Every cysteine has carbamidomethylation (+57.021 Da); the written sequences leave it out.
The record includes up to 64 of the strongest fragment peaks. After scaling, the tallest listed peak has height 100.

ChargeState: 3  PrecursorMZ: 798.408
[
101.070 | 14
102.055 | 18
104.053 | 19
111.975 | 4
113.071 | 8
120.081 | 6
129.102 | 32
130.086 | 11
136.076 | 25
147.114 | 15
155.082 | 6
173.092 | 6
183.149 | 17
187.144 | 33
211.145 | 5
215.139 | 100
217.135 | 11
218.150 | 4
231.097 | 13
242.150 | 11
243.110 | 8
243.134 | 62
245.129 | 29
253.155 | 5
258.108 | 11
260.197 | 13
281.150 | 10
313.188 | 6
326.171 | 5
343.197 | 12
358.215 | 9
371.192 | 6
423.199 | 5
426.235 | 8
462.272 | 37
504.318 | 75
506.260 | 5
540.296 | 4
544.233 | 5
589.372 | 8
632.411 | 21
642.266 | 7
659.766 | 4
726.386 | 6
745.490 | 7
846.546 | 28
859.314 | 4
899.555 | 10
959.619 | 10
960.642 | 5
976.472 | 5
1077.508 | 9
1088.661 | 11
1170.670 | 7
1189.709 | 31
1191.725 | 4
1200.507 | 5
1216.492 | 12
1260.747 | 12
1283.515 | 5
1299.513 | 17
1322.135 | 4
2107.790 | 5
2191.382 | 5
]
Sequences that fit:
1. TIQYVNQLNLETSYTYPFAK - 0.90
Formula: C111H165N25O34
Theoretical neutral mass: 2392.1951 Da
Matched intensity: 36%
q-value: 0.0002
Precursor neutral mass: 2392.202 Da
Peak annotations: 101.070 Q immonium, 102.055 E immonium, 120.081 F immonium, 129.102 y1-H2O, 130.086 y1-NH3, 136.076 Y immonium, 147.114 y1, 187.144 a2, 215.139 b2, 218.150 y2, 326.171 b3-NH3, 343.197 b3, 462.272 y4, 506.260 b4, 726.386 y6, 976.472 y8
Looks chimeric with: LEAGM[+15.9949]PLYGHEMNEETLATELTLKPFIK, 4+, precursor 798.66. Ions: 243.134 b2, 260.197 y2, 371.192 b4, 504.318 y4, 632.411 y5, 846.546 y7, 1260.747 y11

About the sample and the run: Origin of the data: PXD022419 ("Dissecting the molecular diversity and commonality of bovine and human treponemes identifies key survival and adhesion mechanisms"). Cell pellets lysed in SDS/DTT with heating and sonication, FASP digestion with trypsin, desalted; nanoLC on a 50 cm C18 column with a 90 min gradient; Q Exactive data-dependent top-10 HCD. Experimental condition: organism: Treponema pedis; material: cell pellet. Peptides were produced with trypsin as the protease. Instrument | Q Exactive.